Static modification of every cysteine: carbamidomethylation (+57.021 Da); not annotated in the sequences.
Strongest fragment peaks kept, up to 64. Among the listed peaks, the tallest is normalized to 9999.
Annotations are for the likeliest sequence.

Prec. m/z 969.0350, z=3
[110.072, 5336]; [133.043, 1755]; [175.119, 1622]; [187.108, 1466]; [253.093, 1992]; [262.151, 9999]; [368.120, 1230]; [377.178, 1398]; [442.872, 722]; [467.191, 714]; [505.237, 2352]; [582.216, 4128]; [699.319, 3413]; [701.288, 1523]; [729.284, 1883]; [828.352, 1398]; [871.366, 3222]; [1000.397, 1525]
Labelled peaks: 175.12: y1 | 262.15: y2 | 377.18: y3 | 505.24: y4 | 699.32: y6 | 871.37: y8 | 467.19: b4 | 582.22: b5 | 729.28: b6 | 828.35: b7 | 1000.40: b9 | 187.11: a2 | 701.29: a6 | 253.09: internal-DH | 368.12: internal-DHD | 110.07: Imm-H | 133.04: Imm-C(cam)
First choice: DVDHDFVGDACDSDQDQDGDGHQDSR, probability 0.90
Modifications: only the fixed ones; Formula: C112H161N37O53S; Precursor mass error: +2.4 ppm; Bond coverage: 11 of 25; Precursor neutral mass: 2904.083 Da; Stretches of unproven order: D1-H4, G8-D9, A10-D18, G19-D20, G21-H22

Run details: Sample source (organism): Mus musculus. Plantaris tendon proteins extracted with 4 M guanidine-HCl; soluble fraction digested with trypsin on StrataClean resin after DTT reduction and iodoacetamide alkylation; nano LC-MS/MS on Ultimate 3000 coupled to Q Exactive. Sample details: material: plantaris tendon; genotype: scleraxis mutant; treatment: mechanical overload; time: 14 days overload; extract: 4 M guanidine-HCl soluble fraction. The digest was prepared with trypsin. Run on Q Exactive.